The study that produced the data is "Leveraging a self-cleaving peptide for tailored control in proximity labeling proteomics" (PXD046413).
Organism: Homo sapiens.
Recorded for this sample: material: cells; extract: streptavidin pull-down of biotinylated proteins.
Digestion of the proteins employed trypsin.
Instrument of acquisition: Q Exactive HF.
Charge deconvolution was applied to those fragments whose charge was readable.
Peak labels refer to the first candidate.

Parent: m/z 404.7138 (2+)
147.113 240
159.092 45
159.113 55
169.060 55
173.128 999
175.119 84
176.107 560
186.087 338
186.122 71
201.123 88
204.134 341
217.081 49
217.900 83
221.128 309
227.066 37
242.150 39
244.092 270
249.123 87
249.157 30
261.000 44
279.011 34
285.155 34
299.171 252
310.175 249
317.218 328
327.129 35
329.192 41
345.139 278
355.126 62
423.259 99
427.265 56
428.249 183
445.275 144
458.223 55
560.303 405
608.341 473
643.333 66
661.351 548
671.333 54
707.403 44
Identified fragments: 147.113 [y1], 204.134 [y2], 317.218 [y3], 445.275 [y4], 560.303 [y5], 661.351 [y6], 249.123 [b2], 186.122 [y2-18], 427.265 [y4-18], 428.249 [y4-17], 221.128 [a2], 299.171 [int QLG], 327.129 [int TDQ-18], 345.139 [int TDQ], 458.223 [int TDQL]
Hits: {"FTDQLGK": "99%"}
PTMs: none
Calculated mass: 807.4127 Da
Precursor mass error: +0.5 ppm
Explained intensity: 46%
Protein match: Pre-mRNA-splicing factor SYF1 (XAB2, Q9HCS7)
Residues: 251-257
Neutral mass: 807.413 Da
Residues the ladder does not order: none